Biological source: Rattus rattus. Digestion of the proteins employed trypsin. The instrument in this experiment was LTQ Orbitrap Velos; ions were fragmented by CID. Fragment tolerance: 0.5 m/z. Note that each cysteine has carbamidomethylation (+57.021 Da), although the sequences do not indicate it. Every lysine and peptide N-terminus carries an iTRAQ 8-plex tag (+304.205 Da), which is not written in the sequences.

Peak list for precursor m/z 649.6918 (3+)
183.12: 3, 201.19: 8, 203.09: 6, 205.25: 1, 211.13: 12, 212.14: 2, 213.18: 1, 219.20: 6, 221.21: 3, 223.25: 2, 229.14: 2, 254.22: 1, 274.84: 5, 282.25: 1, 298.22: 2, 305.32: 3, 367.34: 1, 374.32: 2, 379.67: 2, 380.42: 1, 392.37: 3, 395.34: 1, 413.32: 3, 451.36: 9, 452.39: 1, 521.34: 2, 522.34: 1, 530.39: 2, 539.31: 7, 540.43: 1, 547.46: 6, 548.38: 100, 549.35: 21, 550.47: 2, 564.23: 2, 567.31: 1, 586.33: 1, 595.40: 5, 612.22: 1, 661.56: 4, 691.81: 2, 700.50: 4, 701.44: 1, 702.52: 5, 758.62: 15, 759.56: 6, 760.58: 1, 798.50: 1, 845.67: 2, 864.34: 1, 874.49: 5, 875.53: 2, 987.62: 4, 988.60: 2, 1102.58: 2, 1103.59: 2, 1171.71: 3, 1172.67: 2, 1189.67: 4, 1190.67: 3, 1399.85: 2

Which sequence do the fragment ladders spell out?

With a charge of 3+, the precursor at m/z 649.6918 amounts to 1946.054 Da as a neutral molecule.

y ladder from the C-terminus, baseline water + proton = 19.018:
y1 451.36: +432.34 = K(+304.21)
y2 548.38: +97.02 = P
y3 661.56: +113.18 = L/I
y4 758.62: +97.06 = P
y5 845.67: +87.05 = S
Subtract the last y ion from the whole peptide (MH+): 1101.39 = residues left unassigned

The b series goes from the N-terminus, and its starting value is a proton (1.007):
b1 392.37: +391.36 = S with the terminal +304.21
b2 539.31: +146.94 = F
b3 702.52: +163.21 = Y
b5 874.49: +171.97 = a gap (could be A + T, or D + G, in either order)
b6 987.62: +113.13 = L/I
b7 1102.58: +114.96 = D
b8 1189.67: +87.09 = S
b10 1399.85: +210.18 = a gap (could be L/I + P, in either order)
MH+ - H2O - last b ion: 529.20 = a gap (could be K(+304.21) + P, in either order)

The steps fix SFY<gap 171.97>LDSPLPK, where a mass stands for residues that they leave open. L stands for leucine or isoleucine, which have the same mass.

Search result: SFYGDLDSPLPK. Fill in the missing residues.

GD accounts for the 171.97 gap (calc. 172.048).
Whole peptide: calculated 1946.061 Da, measured 1946.054.

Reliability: very high
What each peak is: y_1 = 451.36; y_2 = 548.38; y_2²⁺ = 274.84; y_3 = 661.56; y_4 = 758.62; y_5 = 845.67; b_1 = 392.37; b_2 = 539.31; b_3 = 702.52; b_5 = 874.49; b_6 = 987.62; b_7 = 1102.58; b_8 = 1189.67; b_10 = 1399.85; b_10²⁺ = 700.50; b_2-H2O = 521.34; y_1 isotope = 452.39; b_2 isotope = 540.43; y_2 isotope = 549.35; b_5 isotope = 875.53; b_6 isotope = 988.60; b_7 isotope = 1103.59; b_8 isotope = 1190.67